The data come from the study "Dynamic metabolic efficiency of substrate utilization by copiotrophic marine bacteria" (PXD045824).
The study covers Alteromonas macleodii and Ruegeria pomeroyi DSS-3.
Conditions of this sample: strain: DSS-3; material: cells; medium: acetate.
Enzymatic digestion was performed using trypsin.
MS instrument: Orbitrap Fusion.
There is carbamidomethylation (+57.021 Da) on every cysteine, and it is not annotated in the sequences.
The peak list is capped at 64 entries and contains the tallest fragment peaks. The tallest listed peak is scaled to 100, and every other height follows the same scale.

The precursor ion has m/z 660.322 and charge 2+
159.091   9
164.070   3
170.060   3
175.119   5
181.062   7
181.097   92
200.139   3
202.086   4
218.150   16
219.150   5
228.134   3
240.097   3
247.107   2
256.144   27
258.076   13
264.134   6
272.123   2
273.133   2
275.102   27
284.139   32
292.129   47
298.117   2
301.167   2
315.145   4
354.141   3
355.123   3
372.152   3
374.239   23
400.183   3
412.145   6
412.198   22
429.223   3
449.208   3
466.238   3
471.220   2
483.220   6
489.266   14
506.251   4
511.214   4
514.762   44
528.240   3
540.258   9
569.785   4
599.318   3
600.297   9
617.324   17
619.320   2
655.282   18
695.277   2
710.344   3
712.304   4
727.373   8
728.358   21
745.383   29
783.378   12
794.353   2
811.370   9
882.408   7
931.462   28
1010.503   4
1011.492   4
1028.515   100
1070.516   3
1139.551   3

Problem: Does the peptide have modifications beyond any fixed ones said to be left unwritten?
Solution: No, none to report.

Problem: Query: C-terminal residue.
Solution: The residue is lysine (K).

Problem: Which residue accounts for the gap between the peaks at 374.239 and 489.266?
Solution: Subtraction gives 115.027, which matches the residue mass of aspartate (D) (115.027).

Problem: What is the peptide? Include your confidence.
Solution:
- YQPWQQDGVAK, probability 0.99

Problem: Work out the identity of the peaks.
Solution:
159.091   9 Imm-W
164.070   3 n/a
170.060   3 n/a
175.119   5 n/a
181.062   7 n/a
181.097   92 n/a
200.139   3 y2-18
202.086   4 n/a
218.150   16 y2
219.150   5 n/a
228.134   3 int(GVA)
240.097   3 n/a
247.107   2 n/a
256.144   27 int(PW-28)
258.076   13 n/a
264.134   6 a2
272.123   2 int(DGV)
273.133   2 n/a
275.102   27 b2-17
284.139   32 int(PW)
292.129   47 b2
298.117   2 n/a
301.167   2 n/a
315.145   4 int(WQ)
354.141   3 n/a
355.123   3 n/a
372.152   3 b3-17
374.239   23 y4
400.183   3 int(QDGV)
412.145   6 n/a
412.198   22 int(QPW)
429.223   3 n/a
449.208   3 n/a
466.238   3 y8^2
471.220   2 n/a
483.220   6 n/a
489.266   14 y5
506.251   4 y9-17^2
511.214   4 n/a
514.762   44 y9^2
528.240   3 n/a
540.258   9 int(QPWQ)
569.785   4 y10-18^2
599.318   3 y6-18
600.297   9 y6-17
617.324   17 y6
619.320   2 n/a
655.282   18 int(PWQQD)
695.277   2 n/a
710.344   3 n/a
712.304   4 int(PWQQDG)
727.373   8 y7-18
728.358   21 y7-17
745.383   29 y7
783.378   12 n/a
794.353   2 n/a
811.370   9 n/a
882.408   7 n/a
931.462   28 y8
1010.503   4 y9-18
1011.492   4 y9-17
1028.515   100 y9
1070.516   3 n/a
1139.551   3 y10-17

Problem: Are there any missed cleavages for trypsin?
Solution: Zero.

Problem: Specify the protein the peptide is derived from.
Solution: Uncharacterized protein (SPO3672, Q5LM91, Ruegeria pomeroyi), residues 27 to 37.

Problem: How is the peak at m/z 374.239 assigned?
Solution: m/z 374.239 represents y4, namely the last 4 residues (GVAK), charge 1+.

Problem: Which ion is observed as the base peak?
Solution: m/z 1028.515 is labelled y9, which refers to the last 9 residues (PWQQDGVAK), charge 1+.